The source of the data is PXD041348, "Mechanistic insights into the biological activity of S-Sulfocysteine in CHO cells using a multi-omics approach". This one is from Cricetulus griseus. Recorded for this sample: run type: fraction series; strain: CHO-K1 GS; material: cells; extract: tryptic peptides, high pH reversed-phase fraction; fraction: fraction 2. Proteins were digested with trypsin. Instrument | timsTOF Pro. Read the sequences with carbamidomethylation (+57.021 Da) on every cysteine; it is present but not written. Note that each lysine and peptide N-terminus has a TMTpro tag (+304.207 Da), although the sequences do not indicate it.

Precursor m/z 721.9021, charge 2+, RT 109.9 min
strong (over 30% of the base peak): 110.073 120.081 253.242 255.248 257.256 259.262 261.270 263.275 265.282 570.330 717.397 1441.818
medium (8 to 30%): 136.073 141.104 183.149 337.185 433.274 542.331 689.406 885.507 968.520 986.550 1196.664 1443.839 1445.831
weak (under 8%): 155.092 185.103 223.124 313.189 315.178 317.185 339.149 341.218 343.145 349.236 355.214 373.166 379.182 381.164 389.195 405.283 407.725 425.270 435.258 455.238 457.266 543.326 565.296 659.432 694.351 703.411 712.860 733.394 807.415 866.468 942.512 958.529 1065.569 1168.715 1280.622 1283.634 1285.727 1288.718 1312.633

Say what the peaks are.
457.266 y4+ | 433.274 b1+ | 570.330 b2+ | 717.397 b3+ | 885.507 b5+ | 986.550 b6+ | 1196.664 b8+ | 968.520 b6-H2O+ | 1065.569 b7-H2O+ | 405.283 a1+ | 542.331 a2+ | 689.406 a3+ | 110.073 immonium H | 120.081 immonium F

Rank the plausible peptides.
QHFPATPLLD
How sure: 98%